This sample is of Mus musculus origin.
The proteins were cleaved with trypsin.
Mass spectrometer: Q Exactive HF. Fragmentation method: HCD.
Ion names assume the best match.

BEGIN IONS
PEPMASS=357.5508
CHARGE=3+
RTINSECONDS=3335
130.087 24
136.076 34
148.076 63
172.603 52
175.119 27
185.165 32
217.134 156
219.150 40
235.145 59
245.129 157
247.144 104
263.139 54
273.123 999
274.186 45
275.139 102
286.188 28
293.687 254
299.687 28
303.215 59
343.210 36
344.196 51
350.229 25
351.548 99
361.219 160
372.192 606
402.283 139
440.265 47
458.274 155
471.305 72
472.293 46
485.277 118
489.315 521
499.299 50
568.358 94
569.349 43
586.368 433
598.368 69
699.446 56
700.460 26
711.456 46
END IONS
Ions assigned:
* 175.119 = y1
* 293.687 = y5++
* 299.687 = b5++
* 351.548 = precursor-H2O+++
* 372.192 = internal-NKE
* 485.277 = b4
* 569.349 = y5-NH3
* 586.368 = y5
* 598.368 = b5
Likeliest peptide: INKELANIR (prob. 0.50); alternatively EKARLGQLR (prob. 0.10)
Neutral mass: 1069.631 Da